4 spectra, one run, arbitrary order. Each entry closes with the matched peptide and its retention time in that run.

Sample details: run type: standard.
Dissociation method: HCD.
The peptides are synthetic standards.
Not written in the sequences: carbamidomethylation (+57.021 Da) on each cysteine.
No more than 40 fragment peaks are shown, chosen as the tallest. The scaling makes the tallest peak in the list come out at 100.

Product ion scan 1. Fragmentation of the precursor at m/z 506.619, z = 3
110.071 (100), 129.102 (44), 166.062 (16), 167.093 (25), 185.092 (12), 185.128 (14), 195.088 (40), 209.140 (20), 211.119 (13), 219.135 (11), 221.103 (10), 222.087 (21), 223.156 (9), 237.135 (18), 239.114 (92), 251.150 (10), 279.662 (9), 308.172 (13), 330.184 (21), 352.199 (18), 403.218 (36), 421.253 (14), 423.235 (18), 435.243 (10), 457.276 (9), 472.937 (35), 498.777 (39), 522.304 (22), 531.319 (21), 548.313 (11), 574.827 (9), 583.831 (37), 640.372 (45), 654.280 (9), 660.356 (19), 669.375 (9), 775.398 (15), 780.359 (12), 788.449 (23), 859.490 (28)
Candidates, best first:
1) THIAVHAKEKPSSL (0.99)
Marked peaks: imm(H) = 110.071, b2 = 239.114, y12²⁺ = 640.372, y9²⁺ = 498.777, y11²⁺ = 583.831, y4 = 403.218, y13³⁺ = 472.937, y8 = 859.490, y7 = 788.449, b5 = 522.304, y5 = 531.319, b6²⁺ = 330.184, internal VH-CO = 209.140, y6 = 660.356, internal VH = 237.135, b3 = 352.199, b4 = 423.235, internal HIAV = 421.253, internal IA = 185.128, internal AVH = 308.172, a2 = 211.119, internal PS = 185.092, y10²⁺ = 548.313, y2 = 219.135, internal HI = 251.150, b2-H2O = 221.103, internal AKEK = 457.276, internal HI-CO = 223.156, y11-H2O²⁺ = 574.827
RT: 17.2 min

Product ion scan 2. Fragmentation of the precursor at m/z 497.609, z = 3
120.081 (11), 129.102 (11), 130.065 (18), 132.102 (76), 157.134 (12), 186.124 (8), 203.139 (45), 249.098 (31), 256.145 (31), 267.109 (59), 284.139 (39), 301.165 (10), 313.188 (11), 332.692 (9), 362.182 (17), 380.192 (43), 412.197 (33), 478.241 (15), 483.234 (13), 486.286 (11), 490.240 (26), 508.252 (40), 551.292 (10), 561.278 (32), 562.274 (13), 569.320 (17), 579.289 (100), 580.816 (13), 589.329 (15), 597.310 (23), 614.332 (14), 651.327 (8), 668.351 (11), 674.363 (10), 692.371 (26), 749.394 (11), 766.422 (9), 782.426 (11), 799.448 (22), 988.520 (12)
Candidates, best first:
1) EHIQAIGKPWQAL (0.99)
Marked peaks: b5 = 579.289, y1 = 132.102, b2 = 267.109, y2 = 203.139, b3 = 380.192, b4 = 508.252, internal PW = 284.139, internal PWQ = 412.197, b5-H2O = 561.278, b2-H2O = 249.098, internal PW-CO = 256.145, b6 = 692.371, b4-H2O = 490.240, y7 = 799.448, b3-H2O = 362.182, y5 = 614.332, b10²⁺ = 580.816, internal PWQA = 483.234, y7-NH3 = 782.426, b7 = 749.394, y3-H2O = 313.188, a5 = 551.292, b6-H2O = 674.363, internal GK = 186.124
RT: 38.7 min

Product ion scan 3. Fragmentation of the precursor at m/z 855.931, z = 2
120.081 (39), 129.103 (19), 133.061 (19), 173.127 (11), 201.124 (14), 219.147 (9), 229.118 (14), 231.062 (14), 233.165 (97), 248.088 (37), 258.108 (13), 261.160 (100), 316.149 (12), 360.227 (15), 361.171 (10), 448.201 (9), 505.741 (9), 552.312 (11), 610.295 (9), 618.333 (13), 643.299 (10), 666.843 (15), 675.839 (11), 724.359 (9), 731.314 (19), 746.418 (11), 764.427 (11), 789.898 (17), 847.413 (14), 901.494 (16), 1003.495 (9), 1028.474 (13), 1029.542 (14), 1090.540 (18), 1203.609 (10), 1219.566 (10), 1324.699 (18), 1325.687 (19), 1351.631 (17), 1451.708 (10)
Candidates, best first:
1) LFVEKFHQSFSLDN (0.99)
Marked peaks: b2 = 261.160, a2 = 233.165, imm(F) = 120.081, y2 = 248.088, y1 = 133.061, y11 = 1351.631, b13²⁺ = 789.898, b7 = 901.494, b3 = 360.227, b11-H2O²⁺ = 666.843, b8 = 1029.542, precursor-NH3²⁺ = 847.413, y2-NH3 = 231.062, internal VE = 229.118, internal SL = 201.124, internal SLD = 316.149, b11²⁺ = 675.839, b6 = 764.427, internal SL-CO = 173.127, b6-H2O = 746.418, y3 = 361.171, y4 = 448.201
RT: 40.6 min

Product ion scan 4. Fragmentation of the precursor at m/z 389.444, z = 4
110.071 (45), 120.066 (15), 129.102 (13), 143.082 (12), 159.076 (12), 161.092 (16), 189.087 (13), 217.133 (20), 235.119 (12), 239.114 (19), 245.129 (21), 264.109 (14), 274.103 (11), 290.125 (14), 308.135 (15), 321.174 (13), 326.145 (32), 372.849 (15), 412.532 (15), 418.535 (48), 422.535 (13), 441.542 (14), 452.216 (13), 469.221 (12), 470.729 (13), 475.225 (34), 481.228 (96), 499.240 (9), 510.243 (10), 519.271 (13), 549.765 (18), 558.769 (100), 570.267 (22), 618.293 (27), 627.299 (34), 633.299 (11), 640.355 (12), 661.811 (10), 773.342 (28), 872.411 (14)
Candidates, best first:
1) ISTHPFVSKEHDGT (0.99)
Marked peaks: y10²⁺ = 558.769, y13³⁺ = 481.228, y11³⁺ = 418.535, imm(H) = 110.071, y11²⁺ = 627.299, internal STH = 326.145, y7 = 773.342, y11-H2O²⁺ = 618.293, internal PF = 245.129, internal PF-CO = 217.133, internal TH = 239.114, y10-H2O²⁺ = 549.765, internal ST-CO = 161.092, y1 = 120.066, internal STH-H2O = 308.135, y10³⁺ = 372.849, y8 = 872.411, y12³⁺ = 452.216, internal ST = 189.087, y2-H2O = 159.076, internal HP = 235.119, y3-H2O = 274.103, y9²⁺ = 510.243
RT: 20.0 min